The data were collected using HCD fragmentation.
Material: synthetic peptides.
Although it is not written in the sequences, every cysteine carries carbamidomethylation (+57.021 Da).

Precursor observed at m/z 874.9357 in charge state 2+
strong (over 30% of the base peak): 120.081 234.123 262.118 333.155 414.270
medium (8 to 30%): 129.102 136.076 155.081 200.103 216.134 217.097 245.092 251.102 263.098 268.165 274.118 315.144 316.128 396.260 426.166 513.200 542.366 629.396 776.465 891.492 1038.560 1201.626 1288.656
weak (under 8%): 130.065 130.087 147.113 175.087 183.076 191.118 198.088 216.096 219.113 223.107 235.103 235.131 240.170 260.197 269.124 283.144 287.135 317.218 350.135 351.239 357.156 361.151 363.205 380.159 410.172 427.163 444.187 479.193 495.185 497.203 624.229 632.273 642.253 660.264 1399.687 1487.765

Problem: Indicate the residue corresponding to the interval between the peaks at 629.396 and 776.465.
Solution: The gap comes to 147.069. The residue that fits is phenylalanine (F), residue mass 147.068.

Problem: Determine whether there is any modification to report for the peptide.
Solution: No, there is none to report.

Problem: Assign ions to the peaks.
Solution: 147.113: y1 +K; 260.197: y2 +I; 317.218: y3 +G; 414.270: y4 +P; 542.366: y5 +K; 629.396: y6 +S; 776.465: y7 +F; 891.492: y8 +D; 1038.560: y9 +F; 1201.626: y10 +Y; 1288.656: y11 +S; 262.118: b2 +NF; 333.155: b3 +A; 129.102: y1-H2O; 130.087: y1-NH3; 396.260: y4-H2O; 1399.687: y12-NH3; 245.092: b2-NH3; 315.144: b3-H2O; 316.128: b3-NH3; 444.187: b4-NH3; 234.123: a2; 155.081: int. PG; 191.118: int. FA-CO; 198.088: int. QS-H2O; 200.103: int. AQ; 216.096: int. QS; 216.134: int. SK; 219.113: int. FA; 223.107: int. SY-CO; 251.102: int. SY; 268.165: int. PGI; 269.124: int. AQS-H2O; 287.135: int. AQS; 350.135: int. DFS; 363.205: int. FSK; 410.172: int. FDF; 426.166: int. YFD; 497.203: int. FDFS; 513.200: int. SYFD; 120.081: immonium F; 136.076: immonium Y

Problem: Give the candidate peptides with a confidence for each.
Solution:
1. NFAQSYFDFSKPGIK (confidence 99%)

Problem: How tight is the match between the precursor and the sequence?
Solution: The calculated m/z comes out at 874.9358, for an error of -0.1 ppm.

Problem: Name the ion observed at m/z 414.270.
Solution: m/z 414.270 is assigned as y4, that is, the last 4 residues (PGIK), charge 1+.

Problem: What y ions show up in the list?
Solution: y1, y2, y3, y4, y5, y6, y7, y8, y9, y10 and y11.

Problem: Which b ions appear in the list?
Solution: b2 and b3.